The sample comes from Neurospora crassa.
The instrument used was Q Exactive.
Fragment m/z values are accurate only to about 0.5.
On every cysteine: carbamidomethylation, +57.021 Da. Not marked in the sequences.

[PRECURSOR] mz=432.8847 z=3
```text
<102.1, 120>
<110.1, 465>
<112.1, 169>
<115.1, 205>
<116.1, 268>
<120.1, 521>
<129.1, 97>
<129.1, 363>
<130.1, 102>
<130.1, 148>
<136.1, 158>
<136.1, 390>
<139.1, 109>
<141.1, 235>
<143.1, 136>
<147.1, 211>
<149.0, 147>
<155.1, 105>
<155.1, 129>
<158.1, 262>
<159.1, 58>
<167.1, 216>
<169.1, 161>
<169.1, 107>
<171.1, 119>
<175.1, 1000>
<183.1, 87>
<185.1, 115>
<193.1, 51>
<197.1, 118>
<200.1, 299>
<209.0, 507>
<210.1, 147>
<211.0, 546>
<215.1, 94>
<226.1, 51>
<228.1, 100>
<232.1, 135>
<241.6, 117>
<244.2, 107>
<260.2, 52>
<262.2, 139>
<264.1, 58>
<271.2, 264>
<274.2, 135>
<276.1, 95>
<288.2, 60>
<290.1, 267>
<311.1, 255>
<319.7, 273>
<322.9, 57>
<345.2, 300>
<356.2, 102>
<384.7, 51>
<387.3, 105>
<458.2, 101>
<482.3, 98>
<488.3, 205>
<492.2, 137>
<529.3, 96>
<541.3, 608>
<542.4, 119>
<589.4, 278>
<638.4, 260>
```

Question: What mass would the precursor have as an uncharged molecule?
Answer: 1295.632 Da [(m/z − 1.00728) × 3].

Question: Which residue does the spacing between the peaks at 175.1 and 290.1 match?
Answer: Between the peaks lies a gap of 115.0, matching aspartate (D), for which the residue mass is 115.0.

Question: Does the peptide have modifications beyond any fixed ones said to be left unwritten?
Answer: Yes (oxidation on M6).

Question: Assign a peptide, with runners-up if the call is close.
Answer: HALAPM[Oxidation]ATTPDR
Confidence: confident

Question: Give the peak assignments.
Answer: 110.1: immonium H, 175.1: y1, 209.0: b2, 290.1: y2, 387.3: y3, 488.3: y4 or y9++, 589.4: y5

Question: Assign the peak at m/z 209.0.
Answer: At m/z 209.0: b2, corresponding to the first 2 residues (HA), charge 1+.

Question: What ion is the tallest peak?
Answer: mz=175.1; ion=y1; description=the last residue (R), charge 1+

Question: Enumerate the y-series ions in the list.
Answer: y1, y2, y3 and y5.

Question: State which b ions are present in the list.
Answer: b2.